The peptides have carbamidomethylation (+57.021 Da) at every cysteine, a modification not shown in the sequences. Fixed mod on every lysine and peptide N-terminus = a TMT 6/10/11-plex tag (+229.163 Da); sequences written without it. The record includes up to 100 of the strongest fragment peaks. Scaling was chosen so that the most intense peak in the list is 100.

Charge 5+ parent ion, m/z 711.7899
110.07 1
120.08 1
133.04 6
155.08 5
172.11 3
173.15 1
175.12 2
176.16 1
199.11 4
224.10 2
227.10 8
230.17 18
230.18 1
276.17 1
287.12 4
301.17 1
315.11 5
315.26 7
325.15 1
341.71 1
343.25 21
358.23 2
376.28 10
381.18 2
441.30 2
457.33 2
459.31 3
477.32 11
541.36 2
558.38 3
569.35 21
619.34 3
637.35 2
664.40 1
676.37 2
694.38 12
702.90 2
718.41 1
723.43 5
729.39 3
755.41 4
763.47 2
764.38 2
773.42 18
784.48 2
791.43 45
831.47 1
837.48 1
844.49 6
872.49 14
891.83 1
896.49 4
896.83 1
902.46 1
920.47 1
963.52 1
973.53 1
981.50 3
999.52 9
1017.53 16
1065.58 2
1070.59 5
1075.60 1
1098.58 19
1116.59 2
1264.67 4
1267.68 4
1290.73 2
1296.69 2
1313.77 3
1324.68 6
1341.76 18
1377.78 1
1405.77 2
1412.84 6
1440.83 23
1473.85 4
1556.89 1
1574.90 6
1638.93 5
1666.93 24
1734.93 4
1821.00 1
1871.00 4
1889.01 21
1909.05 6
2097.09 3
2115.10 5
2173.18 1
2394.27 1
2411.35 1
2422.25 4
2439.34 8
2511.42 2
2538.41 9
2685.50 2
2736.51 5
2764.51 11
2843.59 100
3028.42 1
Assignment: IPEPGCTKVPEPGCTKVPEPGCTK
Probability correct: 0.99
Calculated mass: 3553.9118 Da; Protein: Small proline-rich protein 3 (SPRR3, Q9UBC9); Position in protein: 53-76
Peaks accounted for: [(791.43, "y5"), (1666.93, "b11"), (1440.83, "b9"), (1889.01, "y13"), (569.35, "b3"), (343.25, "b1"), (1098.58, "y8-18"), (230.17, "whole tag"), (1341.76, "b8"), (773.42, "y5-18"), (1017.53, "y7"), (872.49, "int(PGCTKV)"), (694.38, "y4"), (2764.51, "b19"), (477.32, "y2"), (376.28, "y1"), (2538.41, "b17"), (999.52, "y7-18"), (2439.34, "b16"), (227.10, "int(PE)"), (315.26, "a1"), (1574.90, "y10"), (1412.84, "a9"), (133.04, "C(cam) immonium"), (155.08, "int(PG)"), (315.11, "int(PGC)"), (1638.93, "a11"), (2115.10, "y15"), (2736.51, "a19"), (723.43, "b5"), (199.11, "int(PE-28)"), (1871.00, "y13-18"), (1734.93, "y11"), (896.49, "y12^2"), (1473.85, "y9"), (558.38, "int(TKV)"), (2097.09, "y15-18"), (1313.77, "a8"), (619.34, "y3-18"), (459.31, "y2-18"), (457.33, "int(KV)"), (381.18, "int(PEPG)"), (676.37, "y4-18"), (637.35, "y3"), (541.36, "a3"), (1116.59, "y8"), (1556.89, "y10-18"), (1821.00, "b13"), (718.41, "int(CTKV)"), (2411.35, "a16"), (902.46, "y6-18"), (973.53, "b21^3"), (920.47, "y6")]

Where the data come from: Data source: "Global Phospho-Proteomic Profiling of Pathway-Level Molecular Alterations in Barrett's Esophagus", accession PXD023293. Sample origin: Homo sapiens. Conditions of this sample: material: esophageal biopsy; multiplexed: Barrett's esophagus, paired adjacent normal and non-Barrett's control biopsies. The proteins underwent trypsin digestion. Mass spectrometer: Q Exactive HF-X. The peak lists were processed by MaxQuant, which moves fragments of known charge to their 1+ m/z.